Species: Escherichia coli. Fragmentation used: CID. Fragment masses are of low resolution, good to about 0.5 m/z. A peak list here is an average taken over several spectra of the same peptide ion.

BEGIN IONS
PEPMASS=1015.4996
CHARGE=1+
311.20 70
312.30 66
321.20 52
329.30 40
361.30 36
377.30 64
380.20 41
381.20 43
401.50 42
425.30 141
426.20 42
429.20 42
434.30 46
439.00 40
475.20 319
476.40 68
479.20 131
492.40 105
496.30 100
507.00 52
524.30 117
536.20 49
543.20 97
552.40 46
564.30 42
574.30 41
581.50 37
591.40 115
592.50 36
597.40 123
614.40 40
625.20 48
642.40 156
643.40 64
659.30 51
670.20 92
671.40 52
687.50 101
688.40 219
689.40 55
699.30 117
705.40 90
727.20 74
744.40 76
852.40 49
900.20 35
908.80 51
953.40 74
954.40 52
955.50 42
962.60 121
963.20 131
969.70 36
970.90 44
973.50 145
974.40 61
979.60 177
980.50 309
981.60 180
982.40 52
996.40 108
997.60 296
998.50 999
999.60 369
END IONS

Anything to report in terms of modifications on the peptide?
No modifications to list.

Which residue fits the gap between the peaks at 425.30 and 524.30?
Gap: 99.00 | Match: valine (V) | Residue mass: 99.07

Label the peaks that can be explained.
y4: 492.40
y5: 591.40
y6: 705.40
b3: 425.30
b4: 524.30
b5: 687.50
y4-NH3: 475.20
y6-NH3: 688.40
a4: 496.30
precursor-H2O: 997.60
precursor-NH3: 998.50
b3 isotope: 426.20
y4-NH3 isotope: 476.40
y5 isotope: 592.50
y6-NH3 isotope: 689.40

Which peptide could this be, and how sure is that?
- YFNVYGPR, firm

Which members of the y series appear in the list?
y4, y5 and y6.

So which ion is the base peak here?
m/z 998.50 = precursor-NH3; the whole peptide after loss of ammonia.

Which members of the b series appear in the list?
b3, b4 and b5.